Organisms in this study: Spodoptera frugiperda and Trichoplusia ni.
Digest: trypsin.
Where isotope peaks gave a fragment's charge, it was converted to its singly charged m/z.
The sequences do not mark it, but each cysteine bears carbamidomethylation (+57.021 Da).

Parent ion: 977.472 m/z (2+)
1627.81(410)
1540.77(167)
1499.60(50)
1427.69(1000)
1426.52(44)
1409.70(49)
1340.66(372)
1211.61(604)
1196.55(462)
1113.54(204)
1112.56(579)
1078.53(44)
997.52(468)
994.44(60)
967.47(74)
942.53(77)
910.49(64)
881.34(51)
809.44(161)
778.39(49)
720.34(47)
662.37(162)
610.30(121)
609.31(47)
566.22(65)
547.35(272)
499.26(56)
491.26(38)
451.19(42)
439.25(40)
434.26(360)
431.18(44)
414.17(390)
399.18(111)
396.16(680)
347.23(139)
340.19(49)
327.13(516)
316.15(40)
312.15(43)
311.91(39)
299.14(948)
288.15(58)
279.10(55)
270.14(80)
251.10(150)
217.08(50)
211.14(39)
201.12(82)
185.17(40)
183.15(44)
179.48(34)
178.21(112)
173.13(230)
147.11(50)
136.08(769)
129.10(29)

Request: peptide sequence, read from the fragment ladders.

Precursor: m/z 977.472; charge: 2+; neutral mass: 1952.929 Da.

y ladder as read from the C-terminus, with water plus a proton (19.018) as the base:
y1 147.11: +128.09 = K
y3 347.23: +200.12 = a gap that may be L/I + S, or T + V (this step gives no order)
y4 434.26: +87.03 = S
y5 547.35: +113.09 = L/I
y6 662.37: +115.02 = D
y7 809.44: +147.07 = F
y8 910.49: +101.05 = T
y9 997.52: +87.03 = S
y10 1112.56: +115.04 = D
y11 1211.61: +99.05 = V
y12 1340.66: +129.05 = E
y13 1427.69: +87.03 = S
y14 1540.77: +113.08 = L/I
y15 1627.81: +87.04 = S
Subtracting the last y ion from MH+: 326.13 = tentatively Y + Y

b ladder, read from the N-terminal end, beginning with a proton (1.007):
b2 327.13: +326.12 = tentatively Y + Y
b3 414.17: +87.04 = S

Sequence with mass gaps: (326.12 Da)SLSEVDSTFDLS(200.12 Da)K. Each L may be isoleucine.

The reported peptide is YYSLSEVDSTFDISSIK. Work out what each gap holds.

Gap 326.12 -> YY (326.127)
Gap 200.12 -> SI (200.116)
Whole peptide: calculated 1952.926 Da, measured 1952.929.

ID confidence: confident
Explained peaks: 129.10 y1-18, 136.08 imm. Y, 147.11 y1, 173.13 SL-28 internal, 201.12 SL internal, 217.08 SE internal, 251.10 YS internal, 270.14 SLS-18 internal, 288.15 SLS internal, 299.14 a2, 316.15 SEV internal, 327.13 b2, 347.23 y3, 396.16 b3-18, 414.17 b3, 434.26 y4, 499.26 y9(2+), 547.35 y5, 662.37 y6, 809.44 y7, 910.49 y8, 997.52 y9, 1112.56 y10, 1211.61 y11, 1340.66 y12, 1427.69 y13, 1540.77 y14, 1627.81 y15